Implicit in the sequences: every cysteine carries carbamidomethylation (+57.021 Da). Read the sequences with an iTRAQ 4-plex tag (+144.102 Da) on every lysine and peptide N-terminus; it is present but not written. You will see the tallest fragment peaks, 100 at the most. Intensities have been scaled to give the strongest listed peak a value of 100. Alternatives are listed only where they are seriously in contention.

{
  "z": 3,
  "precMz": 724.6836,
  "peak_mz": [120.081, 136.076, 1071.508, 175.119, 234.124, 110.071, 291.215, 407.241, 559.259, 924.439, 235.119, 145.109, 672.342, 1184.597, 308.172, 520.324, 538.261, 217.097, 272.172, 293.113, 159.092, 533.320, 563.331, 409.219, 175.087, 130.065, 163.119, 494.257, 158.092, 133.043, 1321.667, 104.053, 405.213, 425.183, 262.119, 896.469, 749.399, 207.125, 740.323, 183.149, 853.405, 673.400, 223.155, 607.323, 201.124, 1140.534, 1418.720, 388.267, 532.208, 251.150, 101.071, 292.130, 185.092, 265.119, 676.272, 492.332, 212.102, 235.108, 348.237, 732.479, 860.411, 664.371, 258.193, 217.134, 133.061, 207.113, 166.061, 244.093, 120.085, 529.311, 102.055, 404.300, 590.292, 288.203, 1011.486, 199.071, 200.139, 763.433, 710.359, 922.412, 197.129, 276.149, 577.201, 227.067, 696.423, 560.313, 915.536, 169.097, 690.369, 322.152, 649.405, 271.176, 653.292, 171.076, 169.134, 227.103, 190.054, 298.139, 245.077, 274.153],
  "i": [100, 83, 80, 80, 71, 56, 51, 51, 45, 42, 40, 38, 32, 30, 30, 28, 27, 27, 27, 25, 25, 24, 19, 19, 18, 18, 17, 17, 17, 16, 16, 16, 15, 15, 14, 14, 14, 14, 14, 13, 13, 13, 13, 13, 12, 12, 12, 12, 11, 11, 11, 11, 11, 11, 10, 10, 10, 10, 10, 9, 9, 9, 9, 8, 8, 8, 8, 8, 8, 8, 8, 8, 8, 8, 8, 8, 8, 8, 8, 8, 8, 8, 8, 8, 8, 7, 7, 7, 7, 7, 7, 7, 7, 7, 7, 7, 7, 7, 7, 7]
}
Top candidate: GQNDLMGTAEDFADQFLR
Reliability: 90%
Alternative assignments: n/a
Formula: C90[13C]3H142N25[15N]O32S | Calculated mass: 2171.0075 Da | Mass error: +9.9 ppm | Explained intensity: 24% | Protein's organism: Mus musculus | Measured neutral mass: 2171.029 Da
Identified fragments: y1 (175.119) | y2 (288.203) | y4 (563.331) | y6 (749.399) | y7 (896.469) | y8 (1011.486) | y9 (1140.534) | b4 (559.259) | b5 (672.342) | b7 (860.411) | y1-NH3 (158.092) | y2-NH3 (271.176) | immonium Q (101.071) | immonium E (102.055) | immonium M (104.053) | immonium F (120.081) | cleaved tag (145.109)

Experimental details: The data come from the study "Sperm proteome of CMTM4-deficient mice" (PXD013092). Organism(s): Mus musculus. Experimental condition: material: sperm; itraq mix: Cmtm4 knockout and wild type. Enzyme: trypsin. Instrument = Q Exactive.